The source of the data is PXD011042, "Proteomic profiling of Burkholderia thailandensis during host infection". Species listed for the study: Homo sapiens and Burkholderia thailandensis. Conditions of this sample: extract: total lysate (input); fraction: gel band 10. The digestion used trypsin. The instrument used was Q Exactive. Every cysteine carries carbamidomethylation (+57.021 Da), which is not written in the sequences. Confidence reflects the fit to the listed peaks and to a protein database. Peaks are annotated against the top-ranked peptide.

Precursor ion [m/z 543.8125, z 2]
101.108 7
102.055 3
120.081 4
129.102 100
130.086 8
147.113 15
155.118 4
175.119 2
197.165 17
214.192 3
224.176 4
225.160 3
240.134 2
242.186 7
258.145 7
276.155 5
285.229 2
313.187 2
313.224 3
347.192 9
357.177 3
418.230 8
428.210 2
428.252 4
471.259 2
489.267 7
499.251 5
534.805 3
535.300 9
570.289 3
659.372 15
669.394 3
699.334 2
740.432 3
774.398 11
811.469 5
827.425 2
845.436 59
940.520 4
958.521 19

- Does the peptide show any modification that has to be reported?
  The answer is no.

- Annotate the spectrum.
  147.113 y1 +K, 276.155 y2 +E, 347.192 y3 +A, 418.230 y4 +A, 489.267 y5 +A, 659.372 y7 +GL, 774.398 y8 +D, 845.436 y9 +A, 958.521 y10 +I, 242.186 b2 +KI, 313.224 b3 +A, 428.252 b4 +D, 669.394 b7 +GLA, 740.432 b8 +A, 811.469 b9 +A, 129.102 y1-18, 130.086 y1-17, 258.145 y2-18, 471.259 y5-18, 827.425 y9-18, 224.176 b2-18, 225.160 b2-17, 101.108 a1, 214.192 a2, 285.229 a3, 534.805 p-18^2, 535.300 p-17^2, 313.187 internal GLAA, 357.177 internal IADG, 102.055 imm(E)

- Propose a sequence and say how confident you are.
  KIADGLAAAEK 99%

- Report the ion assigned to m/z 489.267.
  m/z 489.267 is assigned as y5, that is, the last 5 residues (AAAEK), charge 1+.